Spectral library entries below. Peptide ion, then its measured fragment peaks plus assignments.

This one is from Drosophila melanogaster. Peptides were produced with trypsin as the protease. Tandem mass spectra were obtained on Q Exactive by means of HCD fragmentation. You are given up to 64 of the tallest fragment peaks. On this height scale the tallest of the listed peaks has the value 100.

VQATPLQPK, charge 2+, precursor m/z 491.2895
101.071 : 28 = Imm-Q
110.071 : 36
113.107 : 8
117.102 : 91
120.081 : 33
128.071 : 8
129.102 : 86 = y1-H2O
130.087 : 14 = y1-NH3
136.075 : 17
141.102 : 16
143.081 : 12
145.097 : 11 = AT-CO internal
147.113 : 23 = y1
155.082 : 9 = AT-H2O internal
157.097 : 20
173.092 : 8 = AT internal
173.129 : 11
175.119 : 24
183.149 : 19 = PL-CO internal
194.081 : 21
198.088 : 9
199.108 : 8 = TP internal
200.103 : 10 = QA internal
200.139 : 10 = a2
211.107 : 53 = b2-NH3
211.143 : 21 = PL internal
211.180 : 9
212.106 : 8
226.154 : 18 = y2-H2O
228.134 : 93 = b2
228.168 : 14
244.165 : 85 = y2
269.124 : 8
283.140 : 13
291.684 : 18 = y5^2
299.171 : 22 = b3
312.179 : 8
339.202 : 100 = PLQ internal
354.213 : 21 = y3-H2O
355.196 : 29 = y3-NH3
372.223 : 15 = y3
383.229 : 11 = ATPL internal
411.244 : 16
423.745 : 8
424.240 : 8
432.750 : 32 = y8-H2O^2
440.250 : 16 = TPLQ internal
485.307 : 8 = y4
493.278 : 19
494.270 : 8
511.288 : 22
577.297 : 9
582.360 : 93 = y5
595.309 : 27
613.329 : 46
666.343 : 8
683.410 : 25 = y6
736.436 : 15 = y7-H2O
739.419 : 9
748.367 : 8
754.444 : 81 = y7
824.417 : 11
865.475 : 21 = y8-NH3
881.430 : 22
Chance of being right: 0.99

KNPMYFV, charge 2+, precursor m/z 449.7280
101.060 : 5
101.071 : 3
102.055 : 6
103.054 : 4
104.053 : 4 = Imm-M
110.072 : 26
111.044 : 4
115.087 : 3
118.086 : 19 = y1
120.066 : 5
120.081 : 100 = Imm-F
128.107 : 7
129.055 : 4
129.102 : 32
130.086 : 16
136.076 : 30 = Imm-Y
143.081 : 6
147.113 : 19
149.023 : 3
150.027 : 3
156.113 : 4
158.092 : 3
159.092 : 6
159.112 : 8
175.087 : 4
175.119 : 12
185.165 : 4
187.107 : 6
187.144 : 3
199.180 : 11
201.123 : 5
212.102 : 3
226.154 : 3
227.175 : 3
229.100 : 10
243.146 : 5 = b2
244.166 : 5
251.102 : 4
265.154 : 8 = y2
267.115 : 8
274.158 : 3
276.136 : 3
283.143 : 5
284.164 : 3
285.133 : 4
288.203 : 4
293.159 : 4
321.167 : 4
322.189 : 7 = b3-H2O
340.139 : 6
361.025 : 5
363.024 : 8
376.198 : 4
392.163 : 11 = PMY internal
406.209 : 5
454.217 : 3 = b4-NH3
471.236 : 7 = b4
499.296 : 3
566.367 : 5
585.311 : 3
617.271 : 6 = b5-NH3
634.301 : 9 = b5
689.336 : 4
713.415 : 4
Chance of being right: 0.95